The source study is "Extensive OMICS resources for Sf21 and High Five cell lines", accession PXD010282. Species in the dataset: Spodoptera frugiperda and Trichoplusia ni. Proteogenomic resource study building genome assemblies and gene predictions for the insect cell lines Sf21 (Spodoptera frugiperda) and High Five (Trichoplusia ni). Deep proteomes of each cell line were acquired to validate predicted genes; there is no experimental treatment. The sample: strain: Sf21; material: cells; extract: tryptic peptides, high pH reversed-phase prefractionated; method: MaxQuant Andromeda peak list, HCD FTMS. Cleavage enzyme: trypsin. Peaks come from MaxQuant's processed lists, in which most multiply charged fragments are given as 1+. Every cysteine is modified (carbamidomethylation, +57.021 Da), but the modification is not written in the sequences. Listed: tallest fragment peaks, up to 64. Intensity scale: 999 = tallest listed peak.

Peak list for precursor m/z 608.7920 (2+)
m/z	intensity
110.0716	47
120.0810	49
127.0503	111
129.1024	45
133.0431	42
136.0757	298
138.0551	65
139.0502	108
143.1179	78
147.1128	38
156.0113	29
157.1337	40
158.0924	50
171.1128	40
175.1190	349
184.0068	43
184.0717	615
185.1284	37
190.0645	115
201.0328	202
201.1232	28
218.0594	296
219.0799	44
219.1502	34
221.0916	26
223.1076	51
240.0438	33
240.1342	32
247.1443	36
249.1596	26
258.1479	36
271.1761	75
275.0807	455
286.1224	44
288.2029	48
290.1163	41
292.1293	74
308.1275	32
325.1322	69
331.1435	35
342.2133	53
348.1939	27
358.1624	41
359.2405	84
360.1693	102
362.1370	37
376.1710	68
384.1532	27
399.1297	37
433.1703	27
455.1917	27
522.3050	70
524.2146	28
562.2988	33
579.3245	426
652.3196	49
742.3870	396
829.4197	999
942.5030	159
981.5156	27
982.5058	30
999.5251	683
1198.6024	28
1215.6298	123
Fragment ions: 175.1190 = y1 +R, 288.2029 = y2 +I, 359.2405 = y3 +A, 522.3050 = y4 +Y, 579.3245 = y5 +G, 742.3870 = y6 +Y, 829.4197 = y7 +S, 942.5030 = y8 +L, 999.5251 = y9 +G, 218.0594 = b2 +GC, 275.0807 = b3 +G, 158.0924 = y1-NH3, 271.1761 = y2-NH3, 342.2133 = y3-NH3, 562.2988 = y5-NH3, 981.5156 = y9-H2O, 982.5058 = y9-NH3, 190.0645 = a2, 143.1179 = int(GL-CO), 157.1337 = int(AI-CO), 171.1128 = int(GL), 185.1284 = int(AI), 201.1232 = int(LS), 221.0916 = int(YG), 292.1293 = int(GYA), 331.1435 = int(CGL), 348.1939 = int(YAI), 384.1532 = int(YGY), 455.1917 = int(YGYA), 133.0431 = imm. C(cam), 136.0757 = imm. Y
Putative peptide: GCGLSYGYAIR 0.99
Elemental formula: C53H81N15O16S
Explained intensity: 68%
Measured neutral mass: 1215.569 Da
Residues whose order the peaks leave open: G1-C2